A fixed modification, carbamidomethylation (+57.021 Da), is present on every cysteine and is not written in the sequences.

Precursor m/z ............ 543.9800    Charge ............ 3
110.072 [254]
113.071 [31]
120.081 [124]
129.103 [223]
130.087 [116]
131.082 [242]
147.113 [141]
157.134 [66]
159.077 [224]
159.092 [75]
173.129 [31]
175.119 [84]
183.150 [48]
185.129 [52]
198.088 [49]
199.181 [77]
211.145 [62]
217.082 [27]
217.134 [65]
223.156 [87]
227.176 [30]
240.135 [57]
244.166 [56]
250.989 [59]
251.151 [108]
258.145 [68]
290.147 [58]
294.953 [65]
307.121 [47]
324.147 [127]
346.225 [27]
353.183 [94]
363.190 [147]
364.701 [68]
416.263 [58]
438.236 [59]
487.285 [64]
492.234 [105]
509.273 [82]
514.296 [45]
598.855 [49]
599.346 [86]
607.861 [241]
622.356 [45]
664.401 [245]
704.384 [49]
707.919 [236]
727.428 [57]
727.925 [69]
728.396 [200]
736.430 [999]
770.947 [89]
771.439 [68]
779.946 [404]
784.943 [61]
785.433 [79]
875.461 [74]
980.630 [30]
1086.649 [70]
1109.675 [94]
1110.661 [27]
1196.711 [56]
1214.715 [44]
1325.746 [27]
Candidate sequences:
- ASGSIQLLRLVESEK (0.99)
Modified residues: none | Formula: C70H124N20O24 | Monoisotopic mass: 1628.9097 Da | Precursor mass error: +5.2 ppm | Matched intensity: 62% | Protein match: Diphthine methyltransferase (DPH7, Q9BTV6) | Protein positions: 112-126 | Organism: Homo sapiens
Marked peaks: 147.113 is y1 | 363.190 is y3 | 492.234 is y4 | 704.384 is y6 | 487.285 is y8++ | 1086.649 is y9 | 1214.715 is y10 | 607.861 is y10++ | 664.401 is y11++ | 707.919 is y12++ | 736.430 is y13++ | 779.946 is y14++ | 159.077 is b2 | 129.103 is y1-H2O | 130.087 is y1-NH3 | 258.145 is y2-H2O | 1196.711 is y10-H2O | 598.855 is y10-H2O++ | 599.346 is y10-NH3++ | 727.428 is y13-H2O++ | 770.947 is y14-H2O++ | 771.439 is y14-NH3++ | 198.088 is b3-H2O | 131.082 is a2 | 199.181 is internal LL-CO | 217.082 is internal ES | 227.176 is internal LL | 727.925 is y13-H2O++ iso1

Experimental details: Material from Homo sapiens was analysed. Peptides were fragmented with HCD.